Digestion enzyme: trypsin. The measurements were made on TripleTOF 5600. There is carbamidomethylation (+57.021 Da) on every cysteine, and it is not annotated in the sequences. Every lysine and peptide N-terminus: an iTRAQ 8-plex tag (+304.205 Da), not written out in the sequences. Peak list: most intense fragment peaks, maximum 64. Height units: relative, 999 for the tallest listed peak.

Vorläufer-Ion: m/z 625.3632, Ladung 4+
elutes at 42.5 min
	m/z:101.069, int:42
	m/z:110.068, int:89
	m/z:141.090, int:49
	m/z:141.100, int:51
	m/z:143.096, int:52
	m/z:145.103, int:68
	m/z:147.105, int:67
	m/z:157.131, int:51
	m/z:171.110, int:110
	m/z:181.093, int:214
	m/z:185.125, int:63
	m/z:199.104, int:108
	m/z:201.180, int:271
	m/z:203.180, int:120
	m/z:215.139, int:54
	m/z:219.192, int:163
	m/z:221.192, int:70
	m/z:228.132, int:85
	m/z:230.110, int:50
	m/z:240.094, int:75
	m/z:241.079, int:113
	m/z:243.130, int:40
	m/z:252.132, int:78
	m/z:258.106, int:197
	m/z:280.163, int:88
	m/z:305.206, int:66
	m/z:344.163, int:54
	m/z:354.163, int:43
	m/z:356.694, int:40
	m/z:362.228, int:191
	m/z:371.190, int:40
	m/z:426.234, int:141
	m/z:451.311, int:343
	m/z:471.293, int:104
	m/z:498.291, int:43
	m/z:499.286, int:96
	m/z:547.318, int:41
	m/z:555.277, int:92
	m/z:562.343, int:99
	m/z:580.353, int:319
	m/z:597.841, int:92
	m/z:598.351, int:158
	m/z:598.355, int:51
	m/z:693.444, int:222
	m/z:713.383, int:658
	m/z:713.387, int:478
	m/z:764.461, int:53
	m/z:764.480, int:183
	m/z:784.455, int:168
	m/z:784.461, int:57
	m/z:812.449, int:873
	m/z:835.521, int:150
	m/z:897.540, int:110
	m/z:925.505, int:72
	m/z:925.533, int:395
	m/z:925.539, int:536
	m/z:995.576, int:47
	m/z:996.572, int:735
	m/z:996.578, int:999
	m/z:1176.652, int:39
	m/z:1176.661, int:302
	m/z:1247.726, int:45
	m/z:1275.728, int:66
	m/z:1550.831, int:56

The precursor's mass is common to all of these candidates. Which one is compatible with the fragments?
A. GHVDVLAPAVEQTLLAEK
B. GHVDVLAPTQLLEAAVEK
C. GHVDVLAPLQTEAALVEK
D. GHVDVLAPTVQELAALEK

D, namely GHVDVLAPTVQELAALEK. Matched b and y ions per candidate: 11 for A, 11 for B, 10 for C and 15 for D.

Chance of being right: 99%
Peaks accounted for:
* 996.58 = b7
* 812.45 = b5
* 925.54 = b6
* 713.39 = b4
* 451.31 = y1
* 580.35 = y2
* 1176.66 = b9-H2O
* 693.44 = y3
* 258.11 = internal QE
* 362.23 = b1
* 764.48 = y4
* 835.52 = y5
* 426.23 = internal PTVQ
* 897.54 = a6
* 471.29 = a2
* 562.34 = y2-H2O
* 499.29 = b2
* 597.84 = b9++
* 555.28 = internal PTVQE
* 110.07 = Imm-H
* 228.13 = internal VQ
* 1275.73 = b10-H2O
* 784.46 = a5
* 1550.83 = b12
* 598.36 = b3
* 101.07 = Imm-Q
* 547.32 = b8++
* 371.19 = internal QEL